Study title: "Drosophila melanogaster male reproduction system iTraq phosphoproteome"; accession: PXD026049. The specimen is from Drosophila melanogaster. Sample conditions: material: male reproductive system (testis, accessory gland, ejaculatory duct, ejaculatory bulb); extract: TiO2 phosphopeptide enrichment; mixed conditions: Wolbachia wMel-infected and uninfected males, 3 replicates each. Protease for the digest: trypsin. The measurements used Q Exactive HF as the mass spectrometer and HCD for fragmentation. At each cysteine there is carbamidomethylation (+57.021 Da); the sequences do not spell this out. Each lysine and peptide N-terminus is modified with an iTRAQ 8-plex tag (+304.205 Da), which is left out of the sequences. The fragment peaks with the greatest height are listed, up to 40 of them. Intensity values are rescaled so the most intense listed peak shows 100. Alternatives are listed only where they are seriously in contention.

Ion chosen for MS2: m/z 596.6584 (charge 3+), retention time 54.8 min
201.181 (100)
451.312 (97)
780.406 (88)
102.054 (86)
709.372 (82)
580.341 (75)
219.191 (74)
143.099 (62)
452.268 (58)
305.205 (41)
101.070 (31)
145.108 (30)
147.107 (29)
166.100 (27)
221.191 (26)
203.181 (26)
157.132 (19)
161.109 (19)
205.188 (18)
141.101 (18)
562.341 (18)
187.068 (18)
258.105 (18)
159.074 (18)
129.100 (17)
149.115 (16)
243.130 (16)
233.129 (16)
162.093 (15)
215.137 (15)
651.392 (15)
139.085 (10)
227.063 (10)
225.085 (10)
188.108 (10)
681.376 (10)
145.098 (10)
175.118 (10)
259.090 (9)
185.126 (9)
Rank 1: FQEALEDAEK
Confidence in the match: high, 99%
Lower-ranked matches: -
Modified residues: only the fixed ones
Formula: C65[13C]14H126N18[15N]2O26
Theoretical neutral mass: 1786.9563 Da
Bonds covered: 6 of 9
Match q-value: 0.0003
Observed mass: 1786.953 Da
Order taken from the database: L5-D7, A8-E9
What each peak is: immonium Q 101.070, immonium E 102.054, y1 451.312, b1 452.268, y2-H2O 562.341, b2 580.341, y3 651.392, a3 681.376, b3 709.372, b4 780.406